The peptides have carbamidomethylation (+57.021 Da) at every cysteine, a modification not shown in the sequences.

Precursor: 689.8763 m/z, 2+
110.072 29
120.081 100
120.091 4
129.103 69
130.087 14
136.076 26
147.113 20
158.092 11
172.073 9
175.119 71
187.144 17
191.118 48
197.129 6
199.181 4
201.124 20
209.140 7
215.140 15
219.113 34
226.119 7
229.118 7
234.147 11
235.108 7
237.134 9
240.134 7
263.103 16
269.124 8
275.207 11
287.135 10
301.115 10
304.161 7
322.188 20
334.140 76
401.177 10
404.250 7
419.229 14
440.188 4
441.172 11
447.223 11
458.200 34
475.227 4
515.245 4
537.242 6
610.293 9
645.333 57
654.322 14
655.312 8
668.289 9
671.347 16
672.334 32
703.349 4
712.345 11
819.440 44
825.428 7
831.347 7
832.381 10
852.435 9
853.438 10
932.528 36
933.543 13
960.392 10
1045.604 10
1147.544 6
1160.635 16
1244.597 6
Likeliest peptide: AFDILGNMLEKK, 99%
PTMs: none
Chemical formula: C62H103N15O18S
Calculated mass: 1377.7326 Da
Precursor mass error: +3.9 ppm
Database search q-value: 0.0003
Matched peaks: 147.113 is y1, 275.207 is y2, 404.250 is y3, 819.440 is y7, 932.528 is y8, 1045.604 is y9, 1160.635 is y10, 219.113 is b2, 334.140 is b3, 447.223 is b4, 129.103 is y1-H2O, 130.087 is y1-NH3, 191.118 is a2, 419.229 is a4, 120.081 is F immonium

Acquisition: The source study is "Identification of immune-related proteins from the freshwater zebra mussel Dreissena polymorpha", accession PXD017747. Sample species: Dreissena polymorpha. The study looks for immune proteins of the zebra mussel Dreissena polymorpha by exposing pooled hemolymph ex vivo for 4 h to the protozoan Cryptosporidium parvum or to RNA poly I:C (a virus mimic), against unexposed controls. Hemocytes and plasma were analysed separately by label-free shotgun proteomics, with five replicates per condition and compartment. The digestion used trypsin. Instrument = Q Exactive HF.